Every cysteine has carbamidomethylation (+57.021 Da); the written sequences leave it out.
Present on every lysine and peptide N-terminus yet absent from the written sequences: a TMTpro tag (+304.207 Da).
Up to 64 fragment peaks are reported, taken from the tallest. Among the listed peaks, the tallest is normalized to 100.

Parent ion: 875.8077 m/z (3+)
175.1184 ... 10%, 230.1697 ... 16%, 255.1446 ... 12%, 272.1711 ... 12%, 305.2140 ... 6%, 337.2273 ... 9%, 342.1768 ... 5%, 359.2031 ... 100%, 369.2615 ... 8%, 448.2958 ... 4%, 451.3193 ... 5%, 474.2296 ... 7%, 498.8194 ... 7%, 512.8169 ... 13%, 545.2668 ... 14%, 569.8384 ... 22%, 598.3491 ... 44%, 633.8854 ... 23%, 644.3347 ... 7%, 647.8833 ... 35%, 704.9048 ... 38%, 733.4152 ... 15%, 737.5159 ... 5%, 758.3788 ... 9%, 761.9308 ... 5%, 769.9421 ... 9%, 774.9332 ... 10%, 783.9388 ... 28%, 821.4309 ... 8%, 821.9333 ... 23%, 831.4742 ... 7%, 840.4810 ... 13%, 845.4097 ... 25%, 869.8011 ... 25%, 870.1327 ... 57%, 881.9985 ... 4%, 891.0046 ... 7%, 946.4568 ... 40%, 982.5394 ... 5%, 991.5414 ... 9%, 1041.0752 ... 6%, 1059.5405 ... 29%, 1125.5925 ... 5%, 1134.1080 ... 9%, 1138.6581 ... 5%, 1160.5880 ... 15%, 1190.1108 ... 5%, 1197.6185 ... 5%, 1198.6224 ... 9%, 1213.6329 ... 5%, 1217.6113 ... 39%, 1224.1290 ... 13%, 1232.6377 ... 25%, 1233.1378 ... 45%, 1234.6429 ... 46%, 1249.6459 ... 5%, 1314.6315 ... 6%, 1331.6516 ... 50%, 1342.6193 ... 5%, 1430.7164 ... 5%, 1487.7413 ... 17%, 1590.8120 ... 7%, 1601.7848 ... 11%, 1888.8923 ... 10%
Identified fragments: 175.1184 [y1+]; 255.1446 [y2-NH3+]; 272.1711 [y2+]; 305.2140 [tag ion]; 342.1768 [y3-NH3+]; 359.2031 [y3+]; 369.2615 [b1++]; 448.2958 [b3++]; 474.2296 [y4+]; 512.8169 [b4++]; 545.2668 [y5+]; 569.8384 [b5++]; 598.3491 [b6++]; 644.3347 [y6+]; 647.8833 [b7++]; 704.9048 [b8++]; 733.4152 [b9++]; 737.5159 [b1+]; 758.3788 [y7+]; 774.9332 [b10-H2O++]; 783.9388 [b10++]; 831.4742 [b11-H2O++]; 840.4810 [b11++]; 845.4097 [y8+]; 869.8011 [prec-H2O+++]; 870.1327 [prec-NH3+++]; 881.9985 [b12-H2O++]; 891.0046 [b12++]; 946.4568 [y9+]; 982.5394 [b14-H2O++]; 991.5414 [b14++]; 1041.0752 [b15++]; 1059.5405 [y10+]; 1125.5925 [b17-NH3++]; 1134.1080 [b17++]; 1160.5880 [y11+]; 1217.6113 [y12+]; 1314.6315 [y13-NH3+]; 1331.6516 [y13+]; 1430.7164 [y14+]; 1487.7413 [y15+]; 1601.7848 [y16+]; 1888.8923 [y19+]
Suggested sequence: KGTENGVNGTLTSNVADSPR
Probability correct: 99%
Modifications: only the fixed ones
Molecular formula: C97[13C]14H187N29[15N]4O39
Calculated mass: 2624.4015 Da
Explained intensity: 74%
Cleavages seen: 18 of 19
From protein: Translocating chain-associated membrane protein 1 (TRAM1, Q15629)
Location: 348-367
Species: Homo sapiens
Order not fixed by the main ion series: G2-T3

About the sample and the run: The sample was taken from Homo sapiens. Conditions of this sample: strain: GSC456; material: glioblastoma stem cells; health: glioblastoma; fraction: 04. The digesting enzyme was trypsin. Instrument: Orbitrap Fusion Lumos; fragmentation: HCD.